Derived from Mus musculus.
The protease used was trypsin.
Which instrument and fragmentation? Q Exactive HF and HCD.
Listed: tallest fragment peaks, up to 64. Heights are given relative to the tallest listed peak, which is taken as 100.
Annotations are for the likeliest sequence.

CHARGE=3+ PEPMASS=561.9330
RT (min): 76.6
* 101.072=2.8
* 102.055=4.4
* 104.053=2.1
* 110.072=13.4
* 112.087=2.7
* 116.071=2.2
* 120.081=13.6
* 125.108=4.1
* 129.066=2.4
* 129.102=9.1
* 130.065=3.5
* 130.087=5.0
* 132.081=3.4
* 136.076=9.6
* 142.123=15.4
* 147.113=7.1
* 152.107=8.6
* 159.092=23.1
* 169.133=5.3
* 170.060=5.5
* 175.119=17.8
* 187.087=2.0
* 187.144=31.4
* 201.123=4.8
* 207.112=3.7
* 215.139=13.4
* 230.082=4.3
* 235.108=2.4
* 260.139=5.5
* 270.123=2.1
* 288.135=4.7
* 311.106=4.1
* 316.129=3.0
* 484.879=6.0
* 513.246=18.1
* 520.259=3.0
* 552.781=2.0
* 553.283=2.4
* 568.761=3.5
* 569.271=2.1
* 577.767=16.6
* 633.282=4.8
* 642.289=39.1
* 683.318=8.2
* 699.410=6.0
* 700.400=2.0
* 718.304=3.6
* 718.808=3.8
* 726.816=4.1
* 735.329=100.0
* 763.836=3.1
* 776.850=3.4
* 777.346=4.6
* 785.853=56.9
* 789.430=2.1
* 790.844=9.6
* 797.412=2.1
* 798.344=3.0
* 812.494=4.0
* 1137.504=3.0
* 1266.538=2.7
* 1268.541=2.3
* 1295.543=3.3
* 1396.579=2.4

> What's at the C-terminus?
Arginine, written R.

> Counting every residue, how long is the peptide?
A total of 13 residues.

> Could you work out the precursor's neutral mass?
By the relation M = (m/z − 1.00728) × 3, M is 1682.777 Da.

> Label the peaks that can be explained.
175.119 -> y1 +R, 520.259 -> y4 +CLE, 683.318 -> y5 +Y, 798.344 -> y6 +D, 513.246 -> y8^2 +AR, 577.767 -> y9^2 +E, 642.289 -> y10^2 +E, 735.329 -> y11^2 +W, 785.853 -> y12^2 +T, 215.139 -> b2 +LT, 1137.504 -> y9-NH3, 568.761 -> y9-H2O^2, 1266.538 -> y10-NH3, 633.282 -> y10-H2O^2, 726.816 -> y11-NH3^2, 776.850 -> y12-H2O^2, 777.346 -> y12-NH3^2, 187.144 -> a2, 260.139 -> int(TW-CO), 270.123 -> int(TW-H2O), 288.135 -> int(TW), 316.129 -> int(WE), 102.055 -> imm E, 112.087 -> imm R-NH3, 136.076 -> imm Y, 159.092 -> imm W

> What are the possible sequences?
LTWEEARDYCLER [near certain, 99%]

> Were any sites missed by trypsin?
The missed-cleavage count is 1, with no cut after R7.

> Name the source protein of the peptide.
Brevican core protein (Bcan, Q61361), residues 267 to 279.

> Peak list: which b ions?
b2.